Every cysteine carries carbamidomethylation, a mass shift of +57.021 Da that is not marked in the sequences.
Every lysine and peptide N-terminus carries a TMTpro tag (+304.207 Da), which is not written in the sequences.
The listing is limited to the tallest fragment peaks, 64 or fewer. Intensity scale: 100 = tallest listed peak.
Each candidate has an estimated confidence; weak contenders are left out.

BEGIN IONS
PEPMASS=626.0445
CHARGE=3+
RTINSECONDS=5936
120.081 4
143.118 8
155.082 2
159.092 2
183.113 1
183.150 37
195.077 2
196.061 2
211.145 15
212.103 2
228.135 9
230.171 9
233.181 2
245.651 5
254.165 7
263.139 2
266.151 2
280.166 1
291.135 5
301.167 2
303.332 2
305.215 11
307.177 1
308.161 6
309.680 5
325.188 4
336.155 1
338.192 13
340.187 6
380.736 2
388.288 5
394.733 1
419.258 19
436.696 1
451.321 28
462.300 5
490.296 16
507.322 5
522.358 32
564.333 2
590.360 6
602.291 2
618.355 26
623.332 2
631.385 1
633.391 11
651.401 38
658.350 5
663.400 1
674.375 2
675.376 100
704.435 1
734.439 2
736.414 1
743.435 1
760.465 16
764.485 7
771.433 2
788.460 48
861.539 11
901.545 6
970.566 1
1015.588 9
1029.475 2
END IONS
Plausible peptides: {"NAQGIINPIEAK": "confident"}
Mods: only the fixed ones; Bonds covered: 11 of 11; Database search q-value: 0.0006; Protein match: Tuftelin-interacting protein 11 (Tfip11, Q5U2Y6); Location: 171-182; Observed mass: 1875.112 Da
Annotation: [(675.38, "b4"), (788.46, "b5"), (651.40, "y3"), (183.15, "internal-PI-CO"), (522.36, "y2"), (451.32, "y1"), (618.36, "b3"), (419.26, "b1"), (490.30, "b2"), (760.47, "a5"), (211.15, "internal-PI"), (861.54, "y5"), (633.39, "y3-H2O"), (305.22, "tag ion"), (228.14, "internal-IN"), (1015.59, "b7"), (764.49, "y4"), (901.55, "b6"), (340.19, "internal-PIE"), (590.36, "a3"), (462.30, "a2"), (658.35, "b4-NH3"), (325.19, "internal-INP"), (771.43, "b5-NH3"), (212.10, "internal-NP")]

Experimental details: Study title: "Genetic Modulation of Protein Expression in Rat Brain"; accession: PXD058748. Sample origin: Rattus norvegicus. Conditions of this sample: material: whole brain. Digestion enzyme: trypsin. Data were collected with HCD fragmentation on Orbitrap Fusion.